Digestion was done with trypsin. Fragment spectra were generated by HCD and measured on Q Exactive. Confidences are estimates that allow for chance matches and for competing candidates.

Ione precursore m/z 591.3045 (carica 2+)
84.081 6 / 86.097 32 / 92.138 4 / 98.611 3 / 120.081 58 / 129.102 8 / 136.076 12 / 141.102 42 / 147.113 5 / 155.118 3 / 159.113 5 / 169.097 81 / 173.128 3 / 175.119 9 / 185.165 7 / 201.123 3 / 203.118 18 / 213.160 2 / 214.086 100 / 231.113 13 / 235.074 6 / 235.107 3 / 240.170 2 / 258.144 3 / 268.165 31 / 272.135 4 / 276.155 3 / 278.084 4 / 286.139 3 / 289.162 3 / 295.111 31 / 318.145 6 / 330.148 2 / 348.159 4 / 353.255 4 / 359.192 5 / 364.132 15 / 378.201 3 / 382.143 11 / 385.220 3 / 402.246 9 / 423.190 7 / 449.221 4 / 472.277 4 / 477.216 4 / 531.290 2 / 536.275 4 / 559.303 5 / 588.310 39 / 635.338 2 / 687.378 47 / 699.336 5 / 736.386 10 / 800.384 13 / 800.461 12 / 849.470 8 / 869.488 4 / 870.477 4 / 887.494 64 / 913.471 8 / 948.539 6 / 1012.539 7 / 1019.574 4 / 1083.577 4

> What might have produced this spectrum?
- FM(ox)SIVGELNR - very high

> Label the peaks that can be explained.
{"86.097": "imm. L/I", "120.081": "imm. F", "173.128": "internal-SI-28", "175.119": "y1", "185.165": "internal-IV-28", "201.123": "internal-SI", "213.160": "internal-IV", "231.113": "b2-64", "235.074": "internal-M(ox)S", "272.135": "y2-17", "286.139": "internal-VGE", "289.162": "y2", "295.111": "b2", "318.145": "b3-64", "330.148": "internal-M(ox)SI-18", "348.159": "internal-M(ox)SI", "364.132": "b3-18", "382.143": "b3", "385.220": "y3-17", "402.246": "y3", "477.216": "b4-18", "531.290": "y4", "559.303": "precursor-64^2", "588.310": "y5", "687.378": "y6", "800.461": "y7", "869.488": "y8-18", "887.494": "y8"}

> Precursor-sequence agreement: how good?
Referenced to the computed m/z of 591.3028, the error is +2.9 ppm.

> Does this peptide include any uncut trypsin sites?
Missed sites: 0.